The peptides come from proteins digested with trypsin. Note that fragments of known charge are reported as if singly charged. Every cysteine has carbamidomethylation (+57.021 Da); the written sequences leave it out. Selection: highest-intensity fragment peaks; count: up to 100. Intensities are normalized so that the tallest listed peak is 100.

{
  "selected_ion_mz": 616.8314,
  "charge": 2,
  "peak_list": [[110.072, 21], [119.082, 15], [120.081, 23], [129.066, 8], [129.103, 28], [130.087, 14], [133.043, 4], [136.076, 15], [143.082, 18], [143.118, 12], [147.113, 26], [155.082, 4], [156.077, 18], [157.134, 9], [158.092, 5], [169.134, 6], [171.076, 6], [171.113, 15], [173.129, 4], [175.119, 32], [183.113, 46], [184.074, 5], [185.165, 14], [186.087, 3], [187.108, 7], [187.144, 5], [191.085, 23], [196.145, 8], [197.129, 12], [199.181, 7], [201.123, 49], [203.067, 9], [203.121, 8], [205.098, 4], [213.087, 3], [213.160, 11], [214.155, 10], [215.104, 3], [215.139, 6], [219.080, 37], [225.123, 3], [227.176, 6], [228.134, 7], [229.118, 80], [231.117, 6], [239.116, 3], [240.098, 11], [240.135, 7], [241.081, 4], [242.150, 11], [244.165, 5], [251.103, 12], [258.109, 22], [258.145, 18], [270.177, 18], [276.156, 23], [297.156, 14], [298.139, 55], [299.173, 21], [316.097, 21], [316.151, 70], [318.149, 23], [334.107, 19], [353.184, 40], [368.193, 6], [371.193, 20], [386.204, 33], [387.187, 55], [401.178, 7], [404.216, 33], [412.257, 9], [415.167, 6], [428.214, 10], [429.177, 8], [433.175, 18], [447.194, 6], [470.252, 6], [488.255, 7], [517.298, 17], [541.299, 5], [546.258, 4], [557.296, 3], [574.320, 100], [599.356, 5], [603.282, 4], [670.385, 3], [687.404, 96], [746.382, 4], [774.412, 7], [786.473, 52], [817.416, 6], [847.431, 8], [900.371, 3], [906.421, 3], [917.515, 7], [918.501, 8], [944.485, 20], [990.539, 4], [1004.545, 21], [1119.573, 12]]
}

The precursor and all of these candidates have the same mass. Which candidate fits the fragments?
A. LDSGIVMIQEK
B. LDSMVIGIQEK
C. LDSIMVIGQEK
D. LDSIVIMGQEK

LDSMVIGIQEK, option B.

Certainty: confident
Peak assignments:
  129.103 y1-H2O
  130.087 y1-NH3
  143.118 int. IG-CO
  147.113 y1
  171.113 int. IG
  185.165 int. VI-CO
  191.085 int. SM-CO
  201.123 a2
  203.067 int. DS
  203.121 int. MV-CO
  213.160 int. VI
  214.155 int. IQ-CO
  219.080 int. SM
  229.118 b2
  231.117 int. MV
  240.098 int. QE-H2O
  242.150 int. IQ
  258.109 int. QE
  258.145 y2-H2O
  276.156 y2
  298.139 b3-H2O
  299.173 int. GIQ
  316.097 int. DSM-H2O
  316.151 b3
  318.149 int. SMV
  334.107 int. DSM
  353.184 int. IQE-H2O
  371.193 int. IQE
  386.204 y3-H2O
  387.187 y3-NH3
  404.216 y3
  412.257 int. IGIQ
  428.214 int. GIQE
  429.177 b4-H2O
  433.175 int. DSMV
  447.194 b4
  517.298 y4
  546.258 b5
  557.296 y5-NH3
  574.320 y5
  687.404 y6
  786.473 y7
  917.515 y8
  1004.545 y9
  1119.573 y10